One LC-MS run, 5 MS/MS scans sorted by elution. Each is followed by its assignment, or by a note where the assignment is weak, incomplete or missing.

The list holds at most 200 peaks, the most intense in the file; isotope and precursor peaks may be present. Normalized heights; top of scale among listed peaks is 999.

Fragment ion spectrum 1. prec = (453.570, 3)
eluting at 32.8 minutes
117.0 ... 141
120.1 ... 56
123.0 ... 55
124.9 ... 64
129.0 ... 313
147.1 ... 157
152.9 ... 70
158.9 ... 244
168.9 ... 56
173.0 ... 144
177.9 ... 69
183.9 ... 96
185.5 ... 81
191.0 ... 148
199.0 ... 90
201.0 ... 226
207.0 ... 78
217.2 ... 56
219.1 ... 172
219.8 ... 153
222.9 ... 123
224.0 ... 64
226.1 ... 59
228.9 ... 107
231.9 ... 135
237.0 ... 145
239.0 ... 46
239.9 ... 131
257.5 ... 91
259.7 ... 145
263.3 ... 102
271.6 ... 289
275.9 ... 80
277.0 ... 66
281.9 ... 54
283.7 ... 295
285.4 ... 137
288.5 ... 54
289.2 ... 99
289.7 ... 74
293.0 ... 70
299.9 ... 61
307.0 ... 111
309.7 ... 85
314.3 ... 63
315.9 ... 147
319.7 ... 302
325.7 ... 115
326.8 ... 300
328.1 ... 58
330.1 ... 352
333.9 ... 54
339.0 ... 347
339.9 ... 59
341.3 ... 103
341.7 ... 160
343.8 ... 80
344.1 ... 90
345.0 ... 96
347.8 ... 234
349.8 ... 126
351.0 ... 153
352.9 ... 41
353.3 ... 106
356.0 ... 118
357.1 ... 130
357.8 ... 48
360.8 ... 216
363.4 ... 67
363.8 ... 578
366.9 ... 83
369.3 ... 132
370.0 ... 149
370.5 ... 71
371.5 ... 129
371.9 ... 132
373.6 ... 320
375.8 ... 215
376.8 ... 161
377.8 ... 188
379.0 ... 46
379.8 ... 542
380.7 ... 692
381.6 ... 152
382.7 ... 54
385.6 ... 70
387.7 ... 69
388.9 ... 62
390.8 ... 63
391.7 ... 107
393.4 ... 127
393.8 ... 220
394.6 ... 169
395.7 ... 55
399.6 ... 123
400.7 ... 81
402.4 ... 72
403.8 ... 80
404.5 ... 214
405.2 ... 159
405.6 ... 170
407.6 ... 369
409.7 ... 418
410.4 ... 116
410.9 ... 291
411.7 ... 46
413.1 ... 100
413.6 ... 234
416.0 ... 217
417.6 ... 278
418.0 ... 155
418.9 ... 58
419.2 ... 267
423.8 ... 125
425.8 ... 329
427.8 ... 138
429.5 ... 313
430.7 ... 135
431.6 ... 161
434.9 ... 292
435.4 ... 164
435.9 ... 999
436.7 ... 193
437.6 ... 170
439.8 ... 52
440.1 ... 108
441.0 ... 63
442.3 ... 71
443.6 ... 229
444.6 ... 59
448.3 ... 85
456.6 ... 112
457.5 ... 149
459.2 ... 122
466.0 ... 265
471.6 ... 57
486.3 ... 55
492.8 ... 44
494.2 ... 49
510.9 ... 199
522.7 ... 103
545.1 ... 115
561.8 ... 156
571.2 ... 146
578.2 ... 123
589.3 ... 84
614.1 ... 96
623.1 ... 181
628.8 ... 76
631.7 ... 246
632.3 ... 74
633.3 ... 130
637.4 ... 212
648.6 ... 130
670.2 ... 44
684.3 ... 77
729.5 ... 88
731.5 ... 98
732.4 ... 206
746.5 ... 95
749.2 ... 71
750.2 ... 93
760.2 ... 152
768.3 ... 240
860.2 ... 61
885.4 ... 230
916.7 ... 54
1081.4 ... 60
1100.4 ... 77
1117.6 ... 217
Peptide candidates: unidentified

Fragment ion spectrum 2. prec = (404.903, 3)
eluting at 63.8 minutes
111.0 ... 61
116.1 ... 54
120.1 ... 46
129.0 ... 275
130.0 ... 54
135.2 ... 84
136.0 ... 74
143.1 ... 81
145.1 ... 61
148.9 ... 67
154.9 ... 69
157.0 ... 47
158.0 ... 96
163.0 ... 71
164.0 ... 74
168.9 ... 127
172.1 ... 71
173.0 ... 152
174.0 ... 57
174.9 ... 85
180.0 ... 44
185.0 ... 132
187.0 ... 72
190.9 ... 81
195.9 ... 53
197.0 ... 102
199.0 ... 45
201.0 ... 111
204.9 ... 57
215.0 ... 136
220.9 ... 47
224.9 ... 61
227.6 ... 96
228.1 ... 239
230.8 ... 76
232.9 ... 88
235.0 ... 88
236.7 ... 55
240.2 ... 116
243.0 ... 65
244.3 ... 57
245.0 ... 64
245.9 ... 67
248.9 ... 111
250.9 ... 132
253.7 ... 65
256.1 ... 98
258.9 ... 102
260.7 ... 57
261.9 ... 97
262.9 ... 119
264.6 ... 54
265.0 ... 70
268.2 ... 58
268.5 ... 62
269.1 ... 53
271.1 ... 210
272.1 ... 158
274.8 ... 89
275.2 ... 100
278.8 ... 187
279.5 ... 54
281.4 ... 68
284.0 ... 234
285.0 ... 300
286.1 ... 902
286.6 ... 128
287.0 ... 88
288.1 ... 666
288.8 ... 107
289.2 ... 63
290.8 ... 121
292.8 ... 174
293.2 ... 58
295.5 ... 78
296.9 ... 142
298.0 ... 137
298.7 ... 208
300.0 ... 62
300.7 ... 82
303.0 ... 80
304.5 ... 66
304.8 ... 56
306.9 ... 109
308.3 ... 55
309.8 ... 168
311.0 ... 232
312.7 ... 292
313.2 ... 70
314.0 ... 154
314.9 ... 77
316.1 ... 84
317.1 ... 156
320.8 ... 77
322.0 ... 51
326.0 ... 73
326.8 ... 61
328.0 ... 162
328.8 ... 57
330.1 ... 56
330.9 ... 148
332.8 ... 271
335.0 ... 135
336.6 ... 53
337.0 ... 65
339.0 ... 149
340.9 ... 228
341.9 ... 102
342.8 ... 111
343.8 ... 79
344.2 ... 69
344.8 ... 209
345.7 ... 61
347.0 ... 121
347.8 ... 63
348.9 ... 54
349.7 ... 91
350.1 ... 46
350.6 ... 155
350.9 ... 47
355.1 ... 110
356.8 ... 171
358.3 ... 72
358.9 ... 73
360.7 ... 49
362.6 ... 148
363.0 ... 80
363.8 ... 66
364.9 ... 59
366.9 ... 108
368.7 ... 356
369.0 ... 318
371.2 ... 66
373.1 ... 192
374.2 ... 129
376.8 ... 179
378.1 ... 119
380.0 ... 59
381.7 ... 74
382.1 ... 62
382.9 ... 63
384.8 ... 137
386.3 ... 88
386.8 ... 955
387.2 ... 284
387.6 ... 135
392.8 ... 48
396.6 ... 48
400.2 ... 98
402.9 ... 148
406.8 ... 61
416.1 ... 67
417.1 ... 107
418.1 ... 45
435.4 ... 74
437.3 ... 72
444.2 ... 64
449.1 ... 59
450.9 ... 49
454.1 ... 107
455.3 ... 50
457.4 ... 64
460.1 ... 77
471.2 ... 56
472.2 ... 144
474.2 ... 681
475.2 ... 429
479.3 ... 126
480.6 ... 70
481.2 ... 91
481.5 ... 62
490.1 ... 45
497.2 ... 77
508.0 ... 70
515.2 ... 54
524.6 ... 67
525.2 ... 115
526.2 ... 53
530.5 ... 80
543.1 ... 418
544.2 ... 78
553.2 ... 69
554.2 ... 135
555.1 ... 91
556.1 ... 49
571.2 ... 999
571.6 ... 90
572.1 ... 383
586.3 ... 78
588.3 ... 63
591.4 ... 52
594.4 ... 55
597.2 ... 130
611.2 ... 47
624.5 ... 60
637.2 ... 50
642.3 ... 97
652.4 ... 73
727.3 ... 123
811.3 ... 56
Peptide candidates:
- VKTVDVPGELR	95%
Backbone bonds with an ion: 6 of 10
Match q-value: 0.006
Protein's organism: Cupriavidus necator
Peak labels: 571.2 y5, 286.1 y5²⁺, 474.2 y4, 288.1 y2, 543.1 b5, 228.1 b2, 271.1 y2-NH3, 417.1 y3, 400.2 y3-NH3 or a4, 642.3 b6, 158.0 y1-NH3, 544.2 b5 13C

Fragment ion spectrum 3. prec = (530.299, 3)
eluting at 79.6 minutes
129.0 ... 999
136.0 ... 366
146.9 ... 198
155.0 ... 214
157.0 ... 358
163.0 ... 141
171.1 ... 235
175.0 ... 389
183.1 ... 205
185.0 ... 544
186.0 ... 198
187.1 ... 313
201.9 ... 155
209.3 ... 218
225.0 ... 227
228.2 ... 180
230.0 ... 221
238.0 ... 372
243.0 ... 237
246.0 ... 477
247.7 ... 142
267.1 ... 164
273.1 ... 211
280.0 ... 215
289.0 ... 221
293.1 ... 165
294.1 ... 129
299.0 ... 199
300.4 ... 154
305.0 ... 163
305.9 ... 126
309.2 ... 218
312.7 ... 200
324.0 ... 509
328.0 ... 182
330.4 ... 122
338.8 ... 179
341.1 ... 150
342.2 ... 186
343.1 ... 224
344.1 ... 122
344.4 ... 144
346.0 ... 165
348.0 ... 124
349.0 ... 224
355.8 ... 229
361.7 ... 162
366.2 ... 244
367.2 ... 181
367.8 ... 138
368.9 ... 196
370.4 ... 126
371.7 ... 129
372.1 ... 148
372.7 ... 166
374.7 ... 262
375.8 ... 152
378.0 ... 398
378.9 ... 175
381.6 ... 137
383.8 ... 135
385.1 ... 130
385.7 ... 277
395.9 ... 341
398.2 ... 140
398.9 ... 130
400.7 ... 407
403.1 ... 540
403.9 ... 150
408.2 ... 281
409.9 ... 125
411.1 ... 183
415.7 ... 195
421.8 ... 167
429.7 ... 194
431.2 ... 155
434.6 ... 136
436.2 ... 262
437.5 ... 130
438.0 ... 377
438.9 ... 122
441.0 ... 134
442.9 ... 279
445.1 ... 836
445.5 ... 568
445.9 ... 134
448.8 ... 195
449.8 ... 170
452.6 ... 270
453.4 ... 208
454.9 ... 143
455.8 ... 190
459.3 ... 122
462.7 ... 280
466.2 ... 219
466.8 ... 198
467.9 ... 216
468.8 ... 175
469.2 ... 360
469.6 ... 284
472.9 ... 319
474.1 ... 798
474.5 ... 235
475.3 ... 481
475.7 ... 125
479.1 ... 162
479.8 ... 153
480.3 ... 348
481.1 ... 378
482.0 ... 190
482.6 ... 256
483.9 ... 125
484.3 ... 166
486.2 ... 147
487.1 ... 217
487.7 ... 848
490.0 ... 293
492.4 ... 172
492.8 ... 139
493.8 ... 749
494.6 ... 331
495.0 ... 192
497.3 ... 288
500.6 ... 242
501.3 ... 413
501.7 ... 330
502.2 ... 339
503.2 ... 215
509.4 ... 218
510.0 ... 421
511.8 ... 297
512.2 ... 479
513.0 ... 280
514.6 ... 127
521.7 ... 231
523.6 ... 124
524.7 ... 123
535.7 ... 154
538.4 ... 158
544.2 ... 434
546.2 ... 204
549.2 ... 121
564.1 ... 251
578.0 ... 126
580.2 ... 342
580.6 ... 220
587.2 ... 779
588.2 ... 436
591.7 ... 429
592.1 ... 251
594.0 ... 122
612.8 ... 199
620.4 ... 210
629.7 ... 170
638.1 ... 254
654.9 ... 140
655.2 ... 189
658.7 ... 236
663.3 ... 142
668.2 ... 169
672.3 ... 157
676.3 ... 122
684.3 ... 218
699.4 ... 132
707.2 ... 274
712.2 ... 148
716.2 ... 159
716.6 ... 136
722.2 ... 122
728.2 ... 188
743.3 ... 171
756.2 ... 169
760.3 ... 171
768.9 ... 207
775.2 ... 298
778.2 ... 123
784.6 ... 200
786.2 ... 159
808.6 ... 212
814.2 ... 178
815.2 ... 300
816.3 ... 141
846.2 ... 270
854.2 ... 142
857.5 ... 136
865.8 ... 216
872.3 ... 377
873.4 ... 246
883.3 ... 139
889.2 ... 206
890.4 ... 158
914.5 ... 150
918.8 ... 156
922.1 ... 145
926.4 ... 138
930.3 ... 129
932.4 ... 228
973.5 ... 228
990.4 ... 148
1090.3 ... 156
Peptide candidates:
- FSRKPTGDILAIDR	75%
- another sequence or form	25%
Peak labels: 487.7 y9²⁺, 445.1 b8²⁺, 474.1 y4, 587.2 y5, 403.1 y3, 175.0 y1, 872.3 y8, 157.0 y1-H2O, 501.7 b9²⁺, 815.2 y7, 408.2 y7²⁺, 873.4 y8 13C, 973.5 y9, 535.7 y10²⁺, 816.3 y7 13C

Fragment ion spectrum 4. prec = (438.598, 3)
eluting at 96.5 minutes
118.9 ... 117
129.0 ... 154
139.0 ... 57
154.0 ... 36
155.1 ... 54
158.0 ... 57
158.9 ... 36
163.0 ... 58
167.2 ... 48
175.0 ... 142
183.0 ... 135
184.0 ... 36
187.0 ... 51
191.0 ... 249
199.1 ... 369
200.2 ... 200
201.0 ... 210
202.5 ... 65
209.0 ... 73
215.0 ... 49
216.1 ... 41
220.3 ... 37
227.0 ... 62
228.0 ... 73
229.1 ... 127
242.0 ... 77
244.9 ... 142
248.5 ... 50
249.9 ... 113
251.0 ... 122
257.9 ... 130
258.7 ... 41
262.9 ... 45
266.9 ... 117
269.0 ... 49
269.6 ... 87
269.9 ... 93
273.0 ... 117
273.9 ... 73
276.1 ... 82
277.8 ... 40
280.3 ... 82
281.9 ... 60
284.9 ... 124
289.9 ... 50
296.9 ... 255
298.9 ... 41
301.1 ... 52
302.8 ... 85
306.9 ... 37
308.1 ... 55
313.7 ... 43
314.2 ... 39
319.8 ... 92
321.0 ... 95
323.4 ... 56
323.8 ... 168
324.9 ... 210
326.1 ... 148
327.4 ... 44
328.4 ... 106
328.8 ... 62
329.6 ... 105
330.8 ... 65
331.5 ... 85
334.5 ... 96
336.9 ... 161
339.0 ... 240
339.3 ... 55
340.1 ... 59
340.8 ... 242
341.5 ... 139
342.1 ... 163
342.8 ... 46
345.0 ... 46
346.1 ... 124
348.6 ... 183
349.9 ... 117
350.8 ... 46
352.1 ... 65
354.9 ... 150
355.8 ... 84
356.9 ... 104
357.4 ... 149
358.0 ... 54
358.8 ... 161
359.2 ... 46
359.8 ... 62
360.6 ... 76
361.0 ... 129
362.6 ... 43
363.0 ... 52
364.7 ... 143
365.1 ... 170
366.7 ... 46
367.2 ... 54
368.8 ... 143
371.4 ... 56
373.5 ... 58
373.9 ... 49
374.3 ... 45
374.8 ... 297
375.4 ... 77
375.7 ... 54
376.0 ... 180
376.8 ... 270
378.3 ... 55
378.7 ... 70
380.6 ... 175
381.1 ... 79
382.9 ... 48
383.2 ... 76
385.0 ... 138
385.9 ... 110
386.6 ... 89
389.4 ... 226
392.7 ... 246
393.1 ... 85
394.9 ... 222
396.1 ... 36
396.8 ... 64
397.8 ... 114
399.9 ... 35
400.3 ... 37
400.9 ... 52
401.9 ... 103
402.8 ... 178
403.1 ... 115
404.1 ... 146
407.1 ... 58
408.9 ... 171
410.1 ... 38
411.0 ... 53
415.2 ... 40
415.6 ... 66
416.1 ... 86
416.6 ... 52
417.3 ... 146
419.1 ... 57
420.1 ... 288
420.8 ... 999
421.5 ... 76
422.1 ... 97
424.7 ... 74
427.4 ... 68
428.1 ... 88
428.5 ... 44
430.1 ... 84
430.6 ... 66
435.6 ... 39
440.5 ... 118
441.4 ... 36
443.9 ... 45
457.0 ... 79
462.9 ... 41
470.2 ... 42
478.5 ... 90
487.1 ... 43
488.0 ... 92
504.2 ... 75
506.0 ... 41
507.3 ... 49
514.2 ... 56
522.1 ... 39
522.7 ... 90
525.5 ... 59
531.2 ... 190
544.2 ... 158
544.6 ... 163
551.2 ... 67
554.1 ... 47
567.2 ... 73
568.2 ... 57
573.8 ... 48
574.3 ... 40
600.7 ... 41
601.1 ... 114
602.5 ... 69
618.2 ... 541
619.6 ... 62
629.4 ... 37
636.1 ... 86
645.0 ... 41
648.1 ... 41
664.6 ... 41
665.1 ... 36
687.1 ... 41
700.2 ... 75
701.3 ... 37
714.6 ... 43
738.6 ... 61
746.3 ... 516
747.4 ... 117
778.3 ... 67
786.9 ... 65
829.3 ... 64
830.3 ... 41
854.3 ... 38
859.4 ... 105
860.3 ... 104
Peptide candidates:
- LLDLIKNEVTR	99%
Backbone bonds with an ion: 7 of 10
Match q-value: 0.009
Protein's organism: Cupriavidus necator
Peak labels: 618.2 y5, 746.3 y6, 199.1 a2, 544.2 y9²⁺, 175.0 y1, 284.9 b5²⁺, 747.4 y6 13C, 859.4 y7, 276.1 y2, 504.2 y4

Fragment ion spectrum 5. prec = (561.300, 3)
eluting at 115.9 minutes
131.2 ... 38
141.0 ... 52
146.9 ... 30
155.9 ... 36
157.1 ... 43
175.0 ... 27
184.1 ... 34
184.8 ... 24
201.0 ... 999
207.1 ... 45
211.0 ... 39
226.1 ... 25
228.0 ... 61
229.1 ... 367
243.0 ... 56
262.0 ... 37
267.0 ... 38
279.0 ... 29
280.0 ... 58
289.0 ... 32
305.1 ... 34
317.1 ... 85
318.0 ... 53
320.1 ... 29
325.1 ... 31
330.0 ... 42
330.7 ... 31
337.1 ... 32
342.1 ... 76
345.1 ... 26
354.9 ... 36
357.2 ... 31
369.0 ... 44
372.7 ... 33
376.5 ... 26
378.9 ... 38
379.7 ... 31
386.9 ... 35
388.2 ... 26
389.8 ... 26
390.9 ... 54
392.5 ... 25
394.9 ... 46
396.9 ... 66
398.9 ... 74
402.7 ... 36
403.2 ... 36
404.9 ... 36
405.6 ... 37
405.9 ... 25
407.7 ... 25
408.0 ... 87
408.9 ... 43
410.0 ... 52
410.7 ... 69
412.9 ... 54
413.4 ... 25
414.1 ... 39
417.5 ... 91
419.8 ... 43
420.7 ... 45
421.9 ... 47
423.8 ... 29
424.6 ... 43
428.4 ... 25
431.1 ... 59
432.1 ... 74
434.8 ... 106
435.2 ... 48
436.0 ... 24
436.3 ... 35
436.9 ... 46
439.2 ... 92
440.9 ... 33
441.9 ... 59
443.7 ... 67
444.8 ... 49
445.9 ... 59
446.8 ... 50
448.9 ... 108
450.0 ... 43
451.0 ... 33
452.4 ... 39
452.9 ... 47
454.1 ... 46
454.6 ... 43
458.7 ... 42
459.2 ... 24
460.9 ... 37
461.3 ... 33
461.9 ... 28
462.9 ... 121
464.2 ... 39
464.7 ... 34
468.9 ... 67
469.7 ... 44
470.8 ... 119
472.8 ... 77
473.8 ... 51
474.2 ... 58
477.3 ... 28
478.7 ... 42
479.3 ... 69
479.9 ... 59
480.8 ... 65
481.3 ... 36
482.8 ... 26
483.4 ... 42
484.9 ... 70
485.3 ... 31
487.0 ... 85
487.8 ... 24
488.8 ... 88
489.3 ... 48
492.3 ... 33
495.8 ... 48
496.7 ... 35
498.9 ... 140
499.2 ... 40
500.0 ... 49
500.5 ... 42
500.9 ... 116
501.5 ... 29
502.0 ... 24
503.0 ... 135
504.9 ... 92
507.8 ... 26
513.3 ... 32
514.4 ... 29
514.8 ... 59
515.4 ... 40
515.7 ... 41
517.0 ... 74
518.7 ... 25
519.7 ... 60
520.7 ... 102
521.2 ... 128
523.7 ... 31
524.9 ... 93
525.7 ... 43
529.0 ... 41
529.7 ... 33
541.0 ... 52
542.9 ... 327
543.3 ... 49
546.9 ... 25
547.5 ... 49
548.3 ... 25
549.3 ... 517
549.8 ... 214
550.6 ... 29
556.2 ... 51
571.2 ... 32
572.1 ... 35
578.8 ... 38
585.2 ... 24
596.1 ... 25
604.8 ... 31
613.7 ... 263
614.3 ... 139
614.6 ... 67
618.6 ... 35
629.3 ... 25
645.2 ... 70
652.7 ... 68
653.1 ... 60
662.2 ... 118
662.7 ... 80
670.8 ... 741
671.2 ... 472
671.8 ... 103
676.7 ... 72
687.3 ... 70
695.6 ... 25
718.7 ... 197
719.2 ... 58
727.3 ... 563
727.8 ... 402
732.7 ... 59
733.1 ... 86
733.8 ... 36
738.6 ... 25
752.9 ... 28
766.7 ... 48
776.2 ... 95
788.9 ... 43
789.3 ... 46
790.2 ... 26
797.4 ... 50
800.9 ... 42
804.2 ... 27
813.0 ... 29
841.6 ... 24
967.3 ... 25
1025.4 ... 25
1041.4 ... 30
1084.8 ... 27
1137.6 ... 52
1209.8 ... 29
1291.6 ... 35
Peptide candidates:
- DILNEGPEILRDAAR	99%
Backbone bonds with an ion: 7 of 14
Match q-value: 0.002
Peak labels: 201.0 a2, 670.8 y12²⁺, 727.3 y13²⁺, 549.3 y10²⁺, 229.1 b2, 613.7 y11²⁺, 718.7 b13²⁺ or y13-H2O²⁺, 521.2 y9²⁺, 662.2 y12-H2O²⁺ or y12-NH3²⁺, 434.8 b8²⁺, 439.2 b4-NH3, 408.0 y7²⁺, 317.1 y3, 585.2 b5

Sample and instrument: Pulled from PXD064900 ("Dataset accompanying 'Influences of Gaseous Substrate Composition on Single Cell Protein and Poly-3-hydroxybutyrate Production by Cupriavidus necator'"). The sample analysed here came from Cupriavidus necator H16. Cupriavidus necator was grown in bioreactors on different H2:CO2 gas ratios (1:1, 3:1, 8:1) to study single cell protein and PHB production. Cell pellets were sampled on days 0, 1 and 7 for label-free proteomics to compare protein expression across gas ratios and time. Cell lysis and trypsin digestion by pressure cycling; nanoLC 240 min on Ultimate 3000 with Orbitrap Fusion Lumos, data-dependent OT-IT acquisition; label-free quantification in Proteome Discoverer. The sample: strain: H16 (ATCC 17699); material: cell pellet; medium: defined minimal medium DSM 55 modified. Digest: trypsin. The spectra were recorded on Orbitrap Fusion Lumos. Low-resolution MS/MS; allow 0.5 m/z on fragment masses.